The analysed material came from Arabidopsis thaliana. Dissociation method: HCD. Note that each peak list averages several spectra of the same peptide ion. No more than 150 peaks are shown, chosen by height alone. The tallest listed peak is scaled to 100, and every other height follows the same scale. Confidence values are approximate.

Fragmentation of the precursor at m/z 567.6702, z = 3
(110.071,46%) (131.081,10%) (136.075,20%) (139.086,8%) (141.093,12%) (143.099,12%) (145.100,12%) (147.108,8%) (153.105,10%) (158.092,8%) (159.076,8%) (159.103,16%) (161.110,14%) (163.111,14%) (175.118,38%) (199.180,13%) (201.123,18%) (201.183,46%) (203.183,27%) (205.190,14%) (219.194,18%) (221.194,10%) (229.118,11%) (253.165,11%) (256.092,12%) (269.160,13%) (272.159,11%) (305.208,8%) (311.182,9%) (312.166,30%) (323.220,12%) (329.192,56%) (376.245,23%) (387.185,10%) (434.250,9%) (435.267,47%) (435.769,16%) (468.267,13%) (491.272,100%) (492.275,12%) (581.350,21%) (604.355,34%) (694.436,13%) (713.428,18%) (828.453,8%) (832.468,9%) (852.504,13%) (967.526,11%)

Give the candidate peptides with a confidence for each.
[iTRAQ8plex]-ADILDSALLRPGR, almost certain

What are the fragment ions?
  131.081 internal-SA-CO
  158.092 y1-NH3+
  159.076 internal-SA
  175.118 y1+
  201.123 internal-DI-CO
  229.118 internal-DI
  272.159 internal-SAL
  305.208 intact tag
  311.182 y3-H2O+
  312.166 y3-NH3+
  329.192 y3+
  376.245 b1+
  387.185 internal-LDSA
  435.267 y8++
  435.769 y8++ isotope
  468.267 y4-NH3+
  491.272 b2+
  492.275 b2+ isotope
  581.350 y5-NH3+
  604.355 b3+
  694.436 y6-NH3+
  832.468 b5+
  852.504 y8-NH3+
  967.526 y9-NH3+

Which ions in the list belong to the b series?
b1, b2, b3 and b5.

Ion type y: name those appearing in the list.
y1, y3 and y8.